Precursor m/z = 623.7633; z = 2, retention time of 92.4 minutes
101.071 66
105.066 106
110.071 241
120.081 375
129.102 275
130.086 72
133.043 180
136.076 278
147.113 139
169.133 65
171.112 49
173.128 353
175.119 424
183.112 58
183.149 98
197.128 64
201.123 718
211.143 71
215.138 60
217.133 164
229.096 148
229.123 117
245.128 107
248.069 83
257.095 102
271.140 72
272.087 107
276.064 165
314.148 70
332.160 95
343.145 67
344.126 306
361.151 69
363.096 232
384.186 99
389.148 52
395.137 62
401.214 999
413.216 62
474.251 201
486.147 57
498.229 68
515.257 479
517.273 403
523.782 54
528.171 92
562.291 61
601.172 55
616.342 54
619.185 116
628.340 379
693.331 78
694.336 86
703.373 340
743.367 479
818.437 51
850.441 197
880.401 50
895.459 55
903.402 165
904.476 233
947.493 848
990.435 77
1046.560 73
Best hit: C[Pyro-carbamidomethyl]LSC[Carbamidomethyl]DLNPER (75%)
Ions assigned: 133.043: C(cam) immonium; 175.119: y1; 257.095: b2; 343.145: int LSC[Carbamidomethyl]-H2O; 344.126: b3; 361.151: int LSC[Carbamidomethyl]; 363.096: int SC[Carbamidomethyl]D; 384.186: y3-NH3; 389.148: int C[Carbamidomethyl]DL; 401.214: y3; 486.147: b4-H2O; 498.229: y4-NH3; 515.257: y4; 601.172: b5-H2O; 619.185: b5; 628.340: y5; 743.367: y6; 903.402: y7; 990.435: y8

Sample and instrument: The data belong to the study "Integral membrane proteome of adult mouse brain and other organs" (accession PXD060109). The analysed material came from Mus musculus. Sample details: genotype: wild type; material: spleen; extract: integral membrane fraction (carbonate-extracted); time: adult. The protein sample was treated with trypsin for digestion.